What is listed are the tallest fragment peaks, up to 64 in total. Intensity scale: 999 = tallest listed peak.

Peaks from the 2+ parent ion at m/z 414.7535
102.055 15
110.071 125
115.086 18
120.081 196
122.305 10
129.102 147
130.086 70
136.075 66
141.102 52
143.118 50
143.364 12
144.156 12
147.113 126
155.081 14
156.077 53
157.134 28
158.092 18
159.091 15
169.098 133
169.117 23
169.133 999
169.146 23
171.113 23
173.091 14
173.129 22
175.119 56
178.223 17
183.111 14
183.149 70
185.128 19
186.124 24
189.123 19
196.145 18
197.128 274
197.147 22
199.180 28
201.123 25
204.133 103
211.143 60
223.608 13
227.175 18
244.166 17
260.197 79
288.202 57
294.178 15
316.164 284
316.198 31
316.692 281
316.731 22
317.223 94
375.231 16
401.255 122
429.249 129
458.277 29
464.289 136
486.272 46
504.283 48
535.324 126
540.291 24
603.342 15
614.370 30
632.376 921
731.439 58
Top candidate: PVPAFLGK
Est. probability: 0.99
Precursor error: +2.3 ppm
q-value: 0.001
Measured neutral mass: 827.492 Da
Peptide ends: one end was not made by the enzyme
Order not shown by the fragments: none
What each peak is:
mz,ion
120.081,F immonium
129.102,y(1)-H2O
130.086,y(1)-NH3
141.102,PA-CO internal
143.118,LG-CO internal
147.113,y(1)
169.098,PA internal
169.133,a(2)
171.113,LG internal
186.124,y(2)-H2O
197.128,b(2)
204.133,y(2)
294.178,b(3)
316.164,PAF internal
316.692,y(6)++
317.223,y(3)
429.249,PAFL internal
464.289,y(4)
486.272,PAFLG internal
535.324,y(5)
632.376,y(6)
731.439,y(7)

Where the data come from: Experimental condition: run type: standard; material: synthetic tryptic peptide pool. Acquired on Orbitrap Fusion ETD with HCD. The sample consists of synthetic peptides.